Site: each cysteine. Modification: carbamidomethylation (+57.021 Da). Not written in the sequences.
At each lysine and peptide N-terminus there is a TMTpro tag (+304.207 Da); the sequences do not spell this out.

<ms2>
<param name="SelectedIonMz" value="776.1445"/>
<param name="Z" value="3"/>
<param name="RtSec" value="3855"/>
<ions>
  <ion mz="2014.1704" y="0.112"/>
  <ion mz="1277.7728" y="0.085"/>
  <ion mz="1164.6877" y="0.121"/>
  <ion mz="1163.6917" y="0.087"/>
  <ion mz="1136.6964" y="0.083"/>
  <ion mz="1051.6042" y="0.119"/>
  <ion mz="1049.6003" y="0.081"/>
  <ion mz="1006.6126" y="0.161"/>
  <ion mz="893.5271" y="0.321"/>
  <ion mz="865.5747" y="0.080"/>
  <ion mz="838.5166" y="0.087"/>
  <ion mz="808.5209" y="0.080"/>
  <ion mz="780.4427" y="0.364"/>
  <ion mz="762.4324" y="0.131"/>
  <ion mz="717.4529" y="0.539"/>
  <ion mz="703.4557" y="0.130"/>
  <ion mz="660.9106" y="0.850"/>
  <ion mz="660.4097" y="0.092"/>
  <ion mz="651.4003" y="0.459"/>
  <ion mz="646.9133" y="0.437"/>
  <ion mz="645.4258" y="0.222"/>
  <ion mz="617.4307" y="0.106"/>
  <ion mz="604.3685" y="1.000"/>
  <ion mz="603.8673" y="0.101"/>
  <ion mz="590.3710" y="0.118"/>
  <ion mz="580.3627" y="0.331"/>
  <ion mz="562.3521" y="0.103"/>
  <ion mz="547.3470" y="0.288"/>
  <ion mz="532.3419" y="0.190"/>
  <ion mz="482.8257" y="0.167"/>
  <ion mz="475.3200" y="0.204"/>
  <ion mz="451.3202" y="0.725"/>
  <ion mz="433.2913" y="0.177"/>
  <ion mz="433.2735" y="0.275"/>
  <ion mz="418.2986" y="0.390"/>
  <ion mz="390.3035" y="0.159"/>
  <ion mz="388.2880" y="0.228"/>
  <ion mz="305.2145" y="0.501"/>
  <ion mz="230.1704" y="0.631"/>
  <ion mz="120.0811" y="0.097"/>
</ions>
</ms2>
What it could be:
1. QKVENLLLEAEK (very high, 99%)
PTMs: only the fixed ones; Formula: C86[13C]21H183N19[15N]6O30; Theoretical neutral mass: 2325.4089 Da; Bond coverage: 11 of 11; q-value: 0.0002; Species: Rattus norvegicus; Precursor neutral mass: 2325.412 Da; Order taken from the database: none
Annotation:
305.2145 intact tag
433.2735 b1
433.2913 b2^2
451.3202 y1
482.8257 b3^2
547.3470 b4^2
562.3521 y2-18
580.3627 y2
604.3685 b5^2
651.4003 y3
660.9106 b6^2
717.4529 b7^2
762.4324 y4-18
780.4427 y4
838.5166 b9^2
865.5747 b2
893.5271 y5
1006.6126 y6

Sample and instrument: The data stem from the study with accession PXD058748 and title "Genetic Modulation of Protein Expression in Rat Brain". The sample was obtained from Rattus norvegicus. Recorded for this sample: material: whole brain. Digest: trypsin. How were the spectra acquired? On Orbitrap Fusion, using HCD.